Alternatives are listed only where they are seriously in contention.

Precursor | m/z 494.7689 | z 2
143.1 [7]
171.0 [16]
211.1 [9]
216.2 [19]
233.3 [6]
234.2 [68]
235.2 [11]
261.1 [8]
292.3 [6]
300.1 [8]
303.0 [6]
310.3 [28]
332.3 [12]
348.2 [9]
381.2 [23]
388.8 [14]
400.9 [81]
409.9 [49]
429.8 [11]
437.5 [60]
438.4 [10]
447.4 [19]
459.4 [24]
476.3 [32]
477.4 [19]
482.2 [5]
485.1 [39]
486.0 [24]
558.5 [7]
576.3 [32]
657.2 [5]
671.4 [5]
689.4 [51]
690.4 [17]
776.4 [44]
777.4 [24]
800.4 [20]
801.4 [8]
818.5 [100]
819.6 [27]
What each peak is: 143.1 [a2], 171.0 [b2], 300.1 [b3], 332.3 [y3], 409.9 [y7^2], 447.4 [y4], 459.4 [y8^2], 558.5 [y5-H2O], 576.3 [y5], 657.2 [b6], 671.4 [y6-H2O], 689.4 [y6], 690.4 [y6 iso1], 800.4 [y7-H2O], 818.5 [y7], 819.6 [y7 iso1]
Hits:
1) AVELEDGKK 99%
Modifications: none
Formula: C42H73N11O16
Mass error: -0.4 ppm
Matched intensity: 42%

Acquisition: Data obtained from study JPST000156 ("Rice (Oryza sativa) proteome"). Origin (species): Oryza sativa. Sample conditions: material: undifferentiated cultured cells; extract: tryptic digest. The proteins were cleaved with trypsin. The peptides were measured on LTQ Orbitrap. MS2 resolution: low (0.5 m/z tolerance).